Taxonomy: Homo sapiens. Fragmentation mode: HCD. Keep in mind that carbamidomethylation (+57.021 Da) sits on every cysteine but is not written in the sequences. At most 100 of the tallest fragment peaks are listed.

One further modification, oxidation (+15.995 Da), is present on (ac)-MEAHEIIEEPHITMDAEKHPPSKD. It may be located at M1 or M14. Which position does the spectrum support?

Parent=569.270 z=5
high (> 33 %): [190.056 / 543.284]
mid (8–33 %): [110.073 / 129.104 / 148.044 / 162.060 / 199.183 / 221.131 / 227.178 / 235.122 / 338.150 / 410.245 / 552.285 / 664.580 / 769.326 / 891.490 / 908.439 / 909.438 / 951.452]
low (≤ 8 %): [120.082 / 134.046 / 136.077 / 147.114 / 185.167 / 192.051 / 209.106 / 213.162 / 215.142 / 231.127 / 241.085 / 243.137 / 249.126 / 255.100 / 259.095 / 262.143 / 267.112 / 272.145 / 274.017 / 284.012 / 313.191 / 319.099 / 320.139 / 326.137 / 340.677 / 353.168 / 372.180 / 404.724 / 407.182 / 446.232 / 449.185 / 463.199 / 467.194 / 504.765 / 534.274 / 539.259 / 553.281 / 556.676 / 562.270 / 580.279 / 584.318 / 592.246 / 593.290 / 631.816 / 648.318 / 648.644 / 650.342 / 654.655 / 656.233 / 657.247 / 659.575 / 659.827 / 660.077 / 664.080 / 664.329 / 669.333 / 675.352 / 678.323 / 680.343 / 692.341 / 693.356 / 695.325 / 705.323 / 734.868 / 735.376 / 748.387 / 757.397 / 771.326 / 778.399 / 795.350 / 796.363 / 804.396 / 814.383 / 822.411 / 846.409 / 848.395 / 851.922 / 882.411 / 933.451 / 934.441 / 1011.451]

The residue carrying it is M1: (ac)-M(ox)EAHEIIEEPHITMDAEKHPPSKD. Agreement with b1 at 190.056, y12++ at 678.323 and b6 at 769.326 is found for M1 but not for M14.

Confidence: 99%
Peaks accounted for:
110.073 imm H
134.046 y1
162.060 a1
190.056 b1
255.100 b4-H2O++
262.143 y2
272.145 y5++
313.191 int. PSK
319.099 b2
320.139 int. EAH-H2O
326.137 b3-CH4SO
338.150 int. EAH
340.677 y6++
372.180 int. IEE
404.724 y7++
410.245 int. PPSK
446.232 y4
463.199 b4-CH4SO
467.194 int. EAHE
504.765 y9++
543.284 y5
592.246 b5-CH4SO
678.323 y12++
680.343 y6
695.325 int. PHITMD
705.323 b6-CH4SO
734.868 y13++
735.376 y13++ isotope
769.326 b6
851.922 y15++
882.411 b7
1011.451 b8